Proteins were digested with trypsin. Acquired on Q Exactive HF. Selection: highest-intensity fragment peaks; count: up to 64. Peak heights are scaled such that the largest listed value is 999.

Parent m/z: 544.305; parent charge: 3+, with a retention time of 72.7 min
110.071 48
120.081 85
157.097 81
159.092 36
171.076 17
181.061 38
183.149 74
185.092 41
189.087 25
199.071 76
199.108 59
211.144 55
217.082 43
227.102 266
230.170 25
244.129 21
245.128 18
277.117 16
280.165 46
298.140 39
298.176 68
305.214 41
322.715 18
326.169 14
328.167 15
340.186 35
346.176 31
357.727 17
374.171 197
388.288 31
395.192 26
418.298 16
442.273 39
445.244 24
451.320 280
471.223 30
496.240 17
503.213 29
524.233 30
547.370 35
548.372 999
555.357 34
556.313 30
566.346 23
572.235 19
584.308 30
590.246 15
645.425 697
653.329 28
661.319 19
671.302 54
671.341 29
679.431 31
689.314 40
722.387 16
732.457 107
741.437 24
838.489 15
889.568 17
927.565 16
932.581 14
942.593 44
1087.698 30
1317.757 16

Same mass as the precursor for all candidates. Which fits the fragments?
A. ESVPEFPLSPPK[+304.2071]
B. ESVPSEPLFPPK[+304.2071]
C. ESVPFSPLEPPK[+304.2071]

The answer is ESVPEFPLSPPK[+304.2071], option A. Counting the matched b and y ions gives 7 for A, 5 for B and 4 for C.

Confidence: 99%
Peak identities:
548.37 → y2
645.43 → y3
451.32 → y1
227.10 → internal PE
374.17 → internal PEF
732.46 → y4
120.08 → immonium F
157.10 → internal SP-CO
199.07 → b2-H2O
183.15 → internal PL-CO
298.18 → internal PLS
199.11 → internal PE-CO
211.14 → internal PL
671.30 → b6-H2O
280.17 → internal PLS-H2O
942.59 → y6
217.08 → b2
185.09 → internal SP
305.21 → intact tag
689.31 → b6
298.14 → b3-H2O
524.23 → b5-H2O
471.22 → internal PEFP
584.31 → internal PEFPL
671.34 → internal PEFPLS
395.19 → b4-H2O
189.09 → a2
445.24 → internal FPLS
661.32 → a6
245.13 → internal FP
357.73 → y4-H2O²⁺
277.12 → internal EF
326.17 → internal VPE